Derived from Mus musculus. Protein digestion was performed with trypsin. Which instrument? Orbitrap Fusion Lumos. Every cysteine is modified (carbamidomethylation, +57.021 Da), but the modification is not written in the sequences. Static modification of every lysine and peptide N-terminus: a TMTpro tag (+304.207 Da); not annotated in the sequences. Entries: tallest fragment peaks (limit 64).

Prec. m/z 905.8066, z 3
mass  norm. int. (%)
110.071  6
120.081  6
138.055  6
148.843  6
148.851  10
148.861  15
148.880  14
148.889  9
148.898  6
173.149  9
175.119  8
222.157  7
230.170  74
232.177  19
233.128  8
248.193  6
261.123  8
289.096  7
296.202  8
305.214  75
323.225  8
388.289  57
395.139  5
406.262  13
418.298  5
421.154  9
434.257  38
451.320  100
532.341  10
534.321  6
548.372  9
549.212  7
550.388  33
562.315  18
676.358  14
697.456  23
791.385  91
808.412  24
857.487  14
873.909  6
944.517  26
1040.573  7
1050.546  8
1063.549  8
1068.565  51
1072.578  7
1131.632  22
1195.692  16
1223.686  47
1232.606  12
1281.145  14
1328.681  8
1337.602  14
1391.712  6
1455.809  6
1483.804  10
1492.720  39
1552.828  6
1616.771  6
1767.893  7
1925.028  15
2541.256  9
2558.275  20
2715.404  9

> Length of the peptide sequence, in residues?
Number of residues: 14.

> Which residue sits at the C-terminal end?
The residue is lysine (K).

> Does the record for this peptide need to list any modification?
No, none.

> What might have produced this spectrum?
EQNDKPYCQSCFVK (confidence 0.99)

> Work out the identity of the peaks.
y1 (451.320), y2 (550.388), y3 (697.456), y4 (857.487), y5 (944.517), y6 (1072.578), y7 (1232.606), y9 (1492.720), y10 (1925.028), b1 (434.257), b2 (562.315), b3 (676.358), b4 (791.385), b5 (1223.686), b7 (1483.804), a1 (406.262), a2 (534.321), a5 (1195.692), a7 (1455.809), precursor (2715.404), int PY-CO (233.128), int PY (261.123), int CQ (289.096), int SCF (395.139), int PYC (421.154), int PYCQ (549.212), imm. F (120.081), tag ion (305.214)

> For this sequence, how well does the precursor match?
Since the calculated m/z is 905.8065, the error works out to +0.1 ppm.